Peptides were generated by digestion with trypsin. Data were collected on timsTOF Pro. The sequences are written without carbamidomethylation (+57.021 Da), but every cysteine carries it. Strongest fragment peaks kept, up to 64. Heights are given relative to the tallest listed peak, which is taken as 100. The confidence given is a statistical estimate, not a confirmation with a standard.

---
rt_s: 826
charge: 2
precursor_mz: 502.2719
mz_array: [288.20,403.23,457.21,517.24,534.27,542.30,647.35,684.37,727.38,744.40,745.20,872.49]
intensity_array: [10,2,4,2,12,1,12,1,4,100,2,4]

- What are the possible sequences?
  MKPIMDLR
P(correct): 0.99
Could also be: none

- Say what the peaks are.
  y(2) at 288.20, y(3) at 403.23, internal-PIMD at 457.21, y(4)-NH3 at 517.24, y(4) at 534.27, y(5) at 647.35, y(6)-NH3 at 727.38, y(6) at 744.40, y(7) at 872.49